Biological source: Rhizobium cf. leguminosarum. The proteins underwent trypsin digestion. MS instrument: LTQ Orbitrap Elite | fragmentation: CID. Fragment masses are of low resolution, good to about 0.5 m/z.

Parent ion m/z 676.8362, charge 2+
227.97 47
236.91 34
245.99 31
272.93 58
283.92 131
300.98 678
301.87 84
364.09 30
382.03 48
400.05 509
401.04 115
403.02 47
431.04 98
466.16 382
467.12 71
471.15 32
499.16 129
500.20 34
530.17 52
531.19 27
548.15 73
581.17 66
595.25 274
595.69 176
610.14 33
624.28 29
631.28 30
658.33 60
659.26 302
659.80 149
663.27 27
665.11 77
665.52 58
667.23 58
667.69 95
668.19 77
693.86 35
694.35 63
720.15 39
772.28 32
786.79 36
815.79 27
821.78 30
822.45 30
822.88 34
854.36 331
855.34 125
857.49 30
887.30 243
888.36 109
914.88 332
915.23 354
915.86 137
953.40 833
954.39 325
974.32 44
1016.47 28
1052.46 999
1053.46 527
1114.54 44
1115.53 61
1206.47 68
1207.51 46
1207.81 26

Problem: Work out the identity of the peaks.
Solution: 245.99 [y2], 466.16 [y4], 581.17 [y5], 694.35 [y6], 854.36 [y7], 953.40 [y8], 1052.46 [y9], 595.25 [y10++], 300.98 [b2], 400.05 [b3], 499.16 [b4], 659.26 [b5], 772.28 [b6], 887.30 [b7], 1206.47 [b10], 382.03 [b3-H2O], 471.15 [a4], 631.28 [a5], 667.69 [precursor-H2O++], 401.04 [b3 isotope], 467.12 [y4 isotope], 500.20 [b4 isotope], 855.34 [y7 isotope], 888.36 [b7 isotope], 954.39 [y8 isotope], 1053.46 [y9 isotope], 1207.51 [b10 isotope]

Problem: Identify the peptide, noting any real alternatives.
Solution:
* YHVVC[Carbamidomethyl]LDYGVK - secure

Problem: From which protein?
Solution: Carbamoyl phosphate synthase small chain (carA, A0ABR6G2S5, Rhizobium laguerreae), residues 208 to 218 (shared; other genes: 1).

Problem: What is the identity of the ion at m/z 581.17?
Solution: The signal at m/z 581.17 corresponds to y5, namely the last 5 residues (DYGVK), charge 1+.

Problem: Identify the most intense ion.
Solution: The ion observed at m/z 1052.46 is y9. It represents the last 9 residues (VVCLDYGVK), charge 1+.